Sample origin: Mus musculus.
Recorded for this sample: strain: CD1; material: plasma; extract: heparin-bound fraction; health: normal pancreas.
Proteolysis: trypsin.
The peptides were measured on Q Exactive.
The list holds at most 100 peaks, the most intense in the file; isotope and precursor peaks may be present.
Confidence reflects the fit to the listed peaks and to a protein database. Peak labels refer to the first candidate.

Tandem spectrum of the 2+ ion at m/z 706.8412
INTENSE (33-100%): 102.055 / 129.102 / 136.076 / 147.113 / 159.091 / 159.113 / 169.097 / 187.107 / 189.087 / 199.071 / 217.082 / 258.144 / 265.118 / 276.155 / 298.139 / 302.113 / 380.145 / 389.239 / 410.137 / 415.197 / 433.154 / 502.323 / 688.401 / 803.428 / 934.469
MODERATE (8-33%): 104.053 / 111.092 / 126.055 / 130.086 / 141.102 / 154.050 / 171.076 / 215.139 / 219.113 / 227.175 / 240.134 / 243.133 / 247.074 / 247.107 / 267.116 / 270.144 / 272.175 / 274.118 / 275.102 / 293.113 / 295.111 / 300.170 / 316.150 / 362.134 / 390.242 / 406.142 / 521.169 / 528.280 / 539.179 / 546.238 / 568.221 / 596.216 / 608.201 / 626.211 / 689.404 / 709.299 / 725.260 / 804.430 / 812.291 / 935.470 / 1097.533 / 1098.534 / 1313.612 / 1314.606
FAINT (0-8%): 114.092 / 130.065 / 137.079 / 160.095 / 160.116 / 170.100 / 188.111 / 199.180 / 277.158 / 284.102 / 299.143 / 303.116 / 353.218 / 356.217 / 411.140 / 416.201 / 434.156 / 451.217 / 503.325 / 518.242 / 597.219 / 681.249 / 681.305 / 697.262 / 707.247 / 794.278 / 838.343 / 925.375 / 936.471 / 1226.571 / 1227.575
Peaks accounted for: 102.055 is immonium E | 104.053 is immonium M | 129.102 is y1-H2O+ | 130.086 is y1-NH3+ | 136.076 is immonium Y | 137.079 is immonium Y isotope | 147.113 is y1+ | 159.091 is immonium W | 159.113 is a2+ | 160.095 is immonium W isotope | 160.116 is a2+ isotope | 169.097 is b2-H2O+ | 170.100 is b2-H2O+ isotope | 187.107 is b2+ | 188.111 is b2+ isotope | 189.087 is int. SE-CO | 199.071 is int. SE-H2O | 199.180 is int. IL-CO | 215.139 is int. LE-CO | 217.082 is int. SE | 227.175 is int. IL | 243.133 is int. LE | 247.074 is int. MD | 258.144 is y2-H2O+ | 265.118 is int. EY-CO | 267.116 is int. YM-CO | 272.175 is int. WI-CO | 274.118 is int. DW-CO | 275.102 is int. EY-H2O | 276.155 is y2+ | 277.158 is y2+ isotope | 293.113 is int. EY | 295.111 is int. YM | 298.139 is b3-H2O+ | 299.143 is b3-H2O+ isotope | 300.170 is int. WI | 302.113 is int. DW | 303.116 is int. DW isotope | 316.150 is b3+ | 356.217 is int. ILE | 362.134 is int. SEY-H2O | 380.145 is int. SEY | 389.239 is y3+ | 390.242 is y3+ isotope | 410.137 is int. YMD | 411.140 is int. YMD isotope | 415.197 is int. DWI | 416.201 is int. DWI isotope | 433.154 is int. MDW | 434.156 is int. MDW isotope | 502.323 is y4+ | 503.325 is y4+ isotope | 528.280 is int. DWIL | 539.179 is int. EYMD | 546.238 is int. MDWI | 596.216 is int. YMDW | 597.219 is int. YMDW isotope | 688.401 is y5+ | 689.404 is y5+ isotope | 803.428 is y6+ | 804.430 is y6+ isotope | 934.469 is y7+ | 935.470 is y7+ isotope | 936.471 is y7+ 2nd isotope | 1097.533 is y8+ | 1098.534 is y8+ isotope | 1226.571 is y9+ | 1227.575 is y9+ isotope | 1313.612 is y10+ | 1314.606 is y10+ isotope
Shortlist:
* VSEYMDWILEK [99%]
Backbone bonds with an ion: 10 of 10
Taxon: Mus musculus
Observed mass: 1411.668 Da
Residues whose order the peaks leave open: none